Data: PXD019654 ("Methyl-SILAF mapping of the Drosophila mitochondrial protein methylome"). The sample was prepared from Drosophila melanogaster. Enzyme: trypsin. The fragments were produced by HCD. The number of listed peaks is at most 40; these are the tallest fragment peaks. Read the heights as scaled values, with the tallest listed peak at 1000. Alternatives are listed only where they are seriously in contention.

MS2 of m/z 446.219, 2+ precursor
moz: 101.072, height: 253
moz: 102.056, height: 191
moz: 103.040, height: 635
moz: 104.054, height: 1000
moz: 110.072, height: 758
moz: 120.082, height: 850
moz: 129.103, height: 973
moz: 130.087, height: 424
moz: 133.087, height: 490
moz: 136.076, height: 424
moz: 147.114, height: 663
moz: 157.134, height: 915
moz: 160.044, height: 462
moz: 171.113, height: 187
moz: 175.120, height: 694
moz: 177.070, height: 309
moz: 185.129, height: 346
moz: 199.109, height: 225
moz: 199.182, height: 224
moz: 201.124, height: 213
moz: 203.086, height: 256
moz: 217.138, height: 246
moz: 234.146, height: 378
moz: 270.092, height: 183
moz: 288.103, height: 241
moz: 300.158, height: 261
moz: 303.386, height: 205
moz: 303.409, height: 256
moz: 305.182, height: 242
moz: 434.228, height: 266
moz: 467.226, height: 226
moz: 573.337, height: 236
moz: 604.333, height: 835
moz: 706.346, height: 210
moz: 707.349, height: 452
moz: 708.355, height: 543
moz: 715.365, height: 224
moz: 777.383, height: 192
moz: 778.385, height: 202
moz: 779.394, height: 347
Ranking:
  (+27.99)-MQGLEASK [probable]
PTMs: formylation on the N-terminus; Calculated mass: 890.4168 Da; Backbone bonds with an ion: 6 of 7; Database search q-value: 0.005; Protein: Citrate transport protein (sea, Q7KSQ0); Observed mass: 890.423 Da; Order not shown by the fragments: G3-L4
Fragment assignments: Imm-M = 104.054, y1-H2O = 129.103, y6 = 604.333, y1 = 147.114, b1 = 160.044, y1-NH3 = 130.087, y2 = 234.146, y4 = 434.228, internal GLE = 300.158, Imm-Q = 101.072, y3 = 305.182, b2 = 288.103, y7-NH3 = 715.365, Imm-E = 102.056, b2-H2O = 270.092